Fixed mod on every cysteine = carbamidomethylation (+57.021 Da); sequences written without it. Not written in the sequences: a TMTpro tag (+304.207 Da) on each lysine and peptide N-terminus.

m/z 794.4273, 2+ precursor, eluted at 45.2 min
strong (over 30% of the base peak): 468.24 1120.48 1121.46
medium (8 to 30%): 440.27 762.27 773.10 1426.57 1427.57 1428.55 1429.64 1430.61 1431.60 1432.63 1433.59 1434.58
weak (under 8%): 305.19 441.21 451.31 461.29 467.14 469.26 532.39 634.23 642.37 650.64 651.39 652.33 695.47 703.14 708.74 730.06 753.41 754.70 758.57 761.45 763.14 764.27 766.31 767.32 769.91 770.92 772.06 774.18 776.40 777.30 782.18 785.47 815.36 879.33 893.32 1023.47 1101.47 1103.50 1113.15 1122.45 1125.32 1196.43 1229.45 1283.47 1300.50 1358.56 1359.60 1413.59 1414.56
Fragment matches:
y(7)	773.10
y(9) +SY	1023.47
y(10) +P	1120.48
b(1) +Y	468.24
b(3) +PS	652.33
b(4) +Y	815.36
b(7) +SQA	1101.47
b(8) +Q	1229.45
b(9) +A	1300.50
b(10) +L	1413.59
y(10)-NH3	1103.50
b(3)-H2O	634.23
b(9)-NH3	1283.47
a(1)	440.27
precursor-H2O++	785.47
y(7) isotope	774.18
y(10) isotope	1121.46
b(10) isotope	1414.56
Shortlist:
- YPSYSQAQALR (prob. 0.99)
Modifications: only the fixed ones
Chemical formula: C65[13C]7H111N17[15N]2O21
Calculated mass: 1586.8377 Da
Share of listed intensity explained: 45%
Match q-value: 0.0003
Protein match: Bifunctional peptidase and (3S)-lysyl hydroxylase JMJD7 (JMJD7, P0C870)
Residues: 250-260
Precursor neutral mass: 1586.840 Da
Order not fixed by the main ion series: S5-A7

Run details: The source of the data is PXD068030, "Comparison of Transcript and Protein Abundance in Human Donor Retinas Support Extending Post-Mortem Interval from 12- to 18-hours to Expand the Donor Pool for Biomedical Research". The sample under study is from Homo sapiens. Sample conditions: material: retina (macular punch inferior to fovea); mixed in multiplex: post-mortem interval 12 h and 18 h, 7 donors; fraction: high pH fraction 23% acetonitrile. Digestion: trypsin. Mass spectrometer: Orbitrap Eclipse. Fragmentation method: CID. Fragment masses are of low resolution, good to about 0.5 m/z.